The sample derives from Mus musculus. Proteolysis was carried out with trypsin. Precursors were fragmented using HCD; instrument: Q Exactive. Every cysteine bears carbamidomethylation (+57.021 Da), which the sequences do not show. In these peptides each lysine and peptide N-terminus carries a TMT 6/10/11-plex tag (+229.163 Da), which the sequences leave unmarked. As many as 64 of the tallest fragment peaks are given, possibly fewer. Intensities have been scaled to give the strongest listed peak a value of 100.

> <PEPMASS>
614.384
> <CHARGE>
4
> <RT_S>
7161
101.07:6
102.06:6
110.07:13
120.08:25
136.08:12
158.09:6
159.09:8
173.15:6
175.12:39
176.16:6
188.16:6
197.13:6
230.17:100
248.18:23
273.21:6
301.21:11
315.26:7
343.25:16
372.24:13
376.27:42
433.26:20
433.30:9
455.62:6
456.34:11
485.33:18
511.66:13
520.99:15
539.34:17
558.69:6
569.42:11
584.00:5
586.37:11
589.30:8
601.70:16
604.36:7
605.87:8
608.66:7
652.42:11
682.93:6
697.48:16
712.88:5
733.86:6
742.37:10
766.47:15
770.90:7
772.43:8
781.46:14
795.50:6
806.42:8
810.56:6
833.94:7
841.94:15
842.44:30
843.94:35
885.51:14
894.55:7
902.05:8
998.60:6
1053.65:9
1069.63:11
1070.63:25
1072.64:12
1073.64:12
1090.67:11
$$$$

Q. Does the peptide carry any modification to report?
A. Modifications to report: none.

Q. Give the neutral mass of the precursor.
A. From (m/z − 1.00728) × 4 we get 2453.507 Da.

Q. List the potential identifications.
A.
#1 YKDAAKPVIELYK (confident)

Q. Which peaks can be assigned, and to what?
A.
102.06 E immonium
136.08 Y immonium
230.17 intact tag
376.27 y1
433.26 b3^2
455.62 b6^3
520.99 b8^3
539.34 y2
558.69 b9^3
601.70 b10^3
652.42 y3
682.93 b6^2
781.46 y4
795.50 y10^2
894.55 y5
902.05 b10^2
1073.64 y7-NH3
1090.67 y7

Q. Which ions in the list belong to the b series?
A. b3, b6, b8, b9 and b10.

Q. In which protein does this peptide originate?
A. Adenylate kinase 4, mitochondrial (Ak4, Q9WUR9), residues 174 to 186.

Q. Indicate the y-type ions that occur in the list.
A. y1, y2, y3, y4, y5, y7 and y10.